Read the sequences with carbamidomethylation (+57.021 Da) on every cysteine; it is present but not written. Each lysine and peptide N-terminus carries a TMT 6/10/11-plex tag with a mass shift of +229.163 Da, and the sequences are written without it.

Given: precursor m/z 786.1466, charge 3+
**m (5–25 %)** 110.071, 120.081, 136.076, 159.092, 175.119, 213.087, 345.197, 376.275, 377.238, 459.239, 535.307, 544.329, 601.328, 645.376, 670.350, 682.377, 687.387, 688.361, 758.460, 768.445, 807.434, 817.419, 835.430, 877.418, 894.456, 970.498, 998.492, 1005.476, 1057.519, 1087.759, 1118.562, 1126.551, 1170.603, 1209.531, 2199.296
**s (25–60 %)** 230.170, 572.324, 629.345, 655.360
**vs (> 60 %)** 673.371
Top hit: FASFPDYLVIQIKK - firm
Mass error: +0.2 ppm
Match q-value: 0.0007
From protein: Ubiquitin carboxyl-terminal hydrolase 5 (USP5, P45974)
Position in protein: 562-575
Organism: Homo sapiens
Precursor neutral mass: 2355.418 Da
Peak annotations:
* 120.08 = imm F
* 136.08 = imm Y
* 230.17 = tag ion
* 376.28 = y_1+
* 377.24 = b_1+
* 535.31 = b_3+
* 682.38 = b_4+
* 894.46 = b_6+
* 1057.52 = b_7+
* 1087.76 = y_5+
* 1170.60 = b_8+

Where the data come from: Material from Homo sapiens was analysed. Sample details: material: esophageal biopsy; multiplexed: Barrett's esophagus, paired adjacent normal and non-Barrett's control biopsies. Protein digestion was performed with trypsin. Instrument for these spectra: Q Exactive HF-X. Peaks come from MaxQuant's processed lists, in which most multiply charged fragments are given as 1+.